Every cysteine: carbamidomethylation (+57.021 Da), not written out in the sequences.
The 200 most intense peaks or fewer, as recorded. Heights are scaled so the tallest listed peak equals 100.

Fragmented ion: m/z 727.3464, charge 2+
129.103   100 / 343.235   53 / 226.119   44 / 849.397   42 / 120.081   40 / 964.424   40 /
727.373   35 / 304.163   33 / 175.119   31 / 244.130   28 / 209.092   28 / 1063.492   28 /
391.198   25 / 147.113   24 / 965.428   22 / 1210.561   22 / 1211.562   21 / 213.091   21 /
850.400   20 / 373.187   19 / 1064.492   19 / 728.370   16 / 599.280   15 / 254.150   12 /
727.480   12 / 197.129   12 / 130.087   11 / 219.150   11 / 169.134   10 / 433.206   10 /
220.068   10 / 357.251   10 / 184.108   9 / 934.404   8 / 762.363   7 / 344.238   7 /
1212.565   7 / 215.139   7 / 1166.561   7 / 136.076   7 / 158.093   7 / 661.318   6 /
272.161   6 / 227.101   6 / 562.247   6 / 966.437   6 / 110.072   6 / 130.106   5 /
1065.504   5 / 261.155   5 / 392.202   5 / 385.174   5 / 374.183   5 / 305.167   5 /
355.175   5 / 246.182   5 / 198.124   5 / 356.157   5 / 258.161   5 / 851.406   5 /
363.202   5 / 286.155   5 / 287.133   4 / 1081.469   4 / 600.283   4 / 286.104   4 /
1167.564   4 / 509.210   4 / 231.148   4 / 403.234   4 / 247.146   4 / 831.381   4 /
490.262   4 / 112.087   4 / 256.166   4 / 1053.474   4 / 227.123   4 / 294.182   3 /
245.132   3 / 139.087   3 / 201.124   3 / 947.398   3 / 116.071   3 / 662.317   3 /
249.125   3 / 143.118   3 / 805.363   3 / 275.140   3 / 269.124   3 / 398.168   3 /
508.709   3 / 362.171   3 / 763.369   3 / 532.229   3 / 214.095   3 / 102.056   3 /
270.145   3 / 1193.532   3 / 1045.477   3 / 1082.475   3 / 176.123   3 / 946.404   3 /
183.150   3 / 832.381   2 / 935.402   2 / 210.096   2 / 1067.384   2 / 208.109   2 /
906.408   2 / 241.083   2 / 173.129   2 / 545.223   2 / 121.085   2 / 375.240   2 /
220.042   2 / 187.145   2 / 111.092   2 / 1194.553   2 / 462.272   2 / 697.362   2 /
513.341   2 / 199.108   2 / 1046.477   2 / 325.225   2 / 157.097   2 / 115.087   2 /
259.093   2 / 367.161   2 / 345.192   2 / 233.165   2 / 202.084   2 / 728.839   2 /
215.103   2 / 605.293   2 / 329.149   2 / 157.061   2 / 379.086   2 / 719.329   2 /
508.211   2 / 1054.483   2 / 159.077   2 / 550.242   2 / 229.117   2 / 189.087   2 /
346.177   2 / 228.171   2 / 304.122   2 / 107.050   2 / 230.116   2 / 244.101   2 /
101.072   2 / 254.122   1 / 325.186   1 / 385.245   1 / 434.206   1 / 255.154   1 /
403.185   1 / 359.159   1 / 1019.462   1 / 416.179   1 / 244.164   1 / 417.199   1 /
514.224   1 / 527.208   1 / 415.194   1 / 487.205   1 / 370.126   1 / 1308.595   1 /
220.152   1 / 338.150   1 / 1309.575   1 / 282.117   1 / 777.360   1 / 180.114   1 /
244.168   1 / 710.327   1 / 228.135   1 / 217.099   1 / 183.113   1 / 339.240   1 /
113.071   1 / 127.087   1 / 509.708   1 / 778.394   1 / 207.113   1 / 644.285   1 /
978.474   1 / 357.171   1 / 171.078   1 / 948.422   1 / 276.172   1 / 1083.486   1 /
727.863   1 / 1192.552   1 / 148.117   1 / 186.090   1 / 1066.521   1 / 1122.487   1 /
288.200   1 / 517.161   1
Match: DKFVDSTVEEER (99%)
Molecular formula: C61H96N16O25
Calculated mass: 1452.6733 Da
Precursor error: +3.4 ppm
Backbone bonds with an ion: 10 of 11
Protein match: Uncharacterized protein YMR196W (YMR196W, Q04336)
Residues: 6-17
Neutral mass: 1452.678 Da
Order not fixed by the main ion series: D1-K2
Marked peaks: 175.119 is y1, 304.163 is y2, 433.206 is y3, 562.247 is y4, 661.318 is y5, 762.363 is y6, 849.397 is y7, 964.424 is y8, 1063.492 is y9, 1210.561 is y10, 244.130 is b2, 391.198 is b3, 490.262 is b4, 605.293 is b5, 158.093 is y1-NH3, 286.155 is y2-H2O, 287.133 is y2-NH3, 415.194 is y3-H2O, 416.179 is y3-NH3, 545.223 is y4-NH3, 644.285 is y5-NH3, 831.381 is y7-H2O, 946.404 is y8-H2O, 947.398 is y8-NH3, 1045.477 is y9-H2O, 1192.552 is y10-H2O, 1193.532 is y10-NH3, 226.119 is b2-H2O, 227.101 is b2-NH3, 373.187 is b3-H2O, 338.150 is b6-NH3^2+, 363.202 is a3, 462.272 is a4, 171.078 is int(ST-H2O), 173.129 is int(TV-CO), 183.113 is int(TV-H2O), 189.087 is int(ST), 201.124 is int(TV), 215.103 is int(VD), 219.150 is int(FV-CO), 229.117 is int(VE), 241.083 is int(EE-H2O), 247.146 is int(FV), 259.093 is int(EE), 276.172 is int(KF), 362.171 is int(FVD), 375.240 is int(KFV), 403.185 is int(VDST), 417.199 is int(STVE), 487.205 is int(VEEE), 102.056 is imm(E), 112.087 is imm(R-NH3), 120.081 is imm(F), 121.085 is imm(F) isotope, 176.123 is y1 isotope, 220.152 is int(FV-CO) isotope, 227.123 is b2-H2O isotope, 245.132 is b2 isotope, 305.167 is y2 isotope, 392.202 is b3 isotope, 434.206 is y3 isotope, 662.317 is y5 isotope, 763.369 is y6 isotope, 832.381 is y7-H2O isotope, 850.400 is y7 isotope, 851.406 is y7 2nd isotope, 965.428 is y8 isotope, 966.437 is y8 2nd isotope, 1046.477 is y9-H2O isotope, 1064.492 is y9 isotope, 1065.504 is y9 2nd isotope, 1211.562 is y10 isotope, 1212.565 is y10 2nd isotope

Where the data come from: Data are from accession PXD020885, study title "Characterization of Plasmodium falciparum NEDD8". The sample material stems from Saccharomyces cerevisiae. Sample details: strain: BY4741; material: anti-HA immunoprecipitate of cell lysate; genotype: rub1 deletion expressing HA-tagged P. falciparum NEDD8; treatment: anti-HA immunoprecipitation; medium: YPD; extract: in-gel tryptic digest. Digestion was done with trypsin. MS instrument: Q Exactive HF | fragmentation: HCD.